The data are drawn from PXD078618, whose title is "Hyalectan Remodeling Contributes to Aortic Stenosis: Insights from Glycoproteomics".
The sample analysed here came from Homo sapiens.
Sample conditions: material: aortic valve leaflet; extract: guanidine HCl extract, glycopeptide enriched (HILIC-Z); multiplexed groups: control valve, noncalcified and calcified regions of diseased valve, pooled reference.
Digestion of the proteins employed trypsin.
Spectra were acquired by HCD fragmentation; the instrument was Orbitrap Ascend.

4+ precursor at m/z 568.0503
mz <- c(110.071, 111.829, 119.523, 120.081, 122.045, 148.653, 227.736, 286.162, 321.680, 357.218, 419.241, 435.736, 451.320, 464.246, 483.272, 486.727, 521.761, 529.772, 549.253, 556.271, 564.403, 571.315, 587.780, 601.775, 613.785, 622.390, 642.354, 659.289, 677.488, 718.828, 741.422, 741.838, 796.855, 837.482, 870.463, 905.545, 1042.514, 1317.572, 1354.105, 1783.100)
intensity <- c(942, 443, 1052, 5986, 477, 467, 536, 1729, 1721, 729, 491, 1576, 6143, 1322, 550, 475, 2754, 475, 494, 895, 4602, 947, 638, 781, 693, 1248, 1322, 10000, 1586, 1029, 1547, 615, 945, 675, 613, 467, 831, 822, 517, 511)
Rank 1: (tmtpro)-EHAVEGDC(cam)DFQLLK(tmtpro)
Match probability: 0.99
PTMs: a TMTpro tag on the N-terminus, carbamidomethylation on C8 and a TMTpro tag on K14; Formula: C87[13C]14H159N21[15N]4O31S; Calculated mass: 2268.1706 Da; Precursor mass error: +0.7 ppm; Bond coverage: 11 of 13; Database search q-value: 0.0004; Species: Homo sapiens; Precursor neutral mass: 2268.172 Da; Order not shown by the fragments: E1-H2, F10-Q11
Assigned peaks:
659.289 → b9^2+
451.320 → y1
120.081 → F immonium
564.403 → y2
521.761 → b7^2+
286.162 → b2^2+
321.680 → b3^2+
677.488 → y3
435.736 → b5^2+
741.422 → b4
464.246 → b6^2+
642.354 → b3
571.315 → b2
796.855 → b11^2+
110.071 → H immonium
1042.514 → b7
1317.572 → b9
601.775 → b8^2+
870.463 → b5